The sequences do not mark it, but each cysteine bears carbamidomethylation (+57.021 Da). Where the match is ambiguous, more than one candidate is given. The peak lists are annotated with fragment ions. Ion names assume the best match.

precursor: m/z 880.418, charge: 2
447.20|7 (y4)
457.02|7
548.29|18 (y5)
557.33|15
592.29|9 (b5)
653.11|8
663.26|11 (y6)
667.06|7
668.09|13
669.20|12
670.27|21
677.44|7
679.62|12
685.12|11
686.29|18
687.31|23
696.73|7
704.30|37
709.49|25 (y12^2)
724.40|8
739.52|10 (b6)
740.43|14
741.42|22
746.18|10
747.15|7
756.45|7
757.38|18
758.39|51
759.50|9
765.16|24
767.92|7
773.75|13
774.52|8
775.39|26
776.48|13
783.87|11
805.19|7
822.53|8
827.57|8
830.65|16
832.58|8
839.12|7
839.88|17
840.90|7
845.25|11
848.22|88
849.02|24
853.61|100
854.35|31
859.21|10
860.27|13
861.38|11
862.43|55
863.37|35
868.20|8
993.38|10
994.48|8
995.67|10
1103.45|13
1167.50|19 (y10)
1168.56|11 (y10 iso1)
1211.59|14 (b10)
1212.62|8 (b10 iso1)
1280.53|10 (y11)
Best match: IIDHIM[+15.9949]EDLDTNADK with an M+1 precursor - 0.99
PTMs: oxidation on M6 | Molecular formula: C73H119N19O29S | Explained intensity: 13% | Bonds covered: 7 of 14 | From protein: Protein S100 (S100A9, A0A0D9S5P6) | Order taken from the database: I1-D3, E7-L9, N12-K15

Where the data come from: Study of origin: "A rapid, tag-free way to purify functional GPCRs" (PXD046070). Sample organism: Chlorocebus aethiops. A tag-free affinity method uses the G-protein alpha C-terminal peptide coupled to a resin to purify active GPCRs such as rhodopsin and the beta2 adrenergic receptor. Purified beta2AR-1D4 fractions were run on a gel, and two gel bands (the receptor band and a 75 kDa band) were excised and identified by mass spectrometry. Conditions of this sample: material: affinity-purified beta2 adrenergic receptor fractions, gel band; treatment: Galpha C-terminal peptide affinity purification. Proteins were subjected to digestion with trypsin. Spectra were recorded on Orbitrap Fusion using CID fragmentation. Low-resolution MS/MS; allow 0.5 m/z on fragment masses.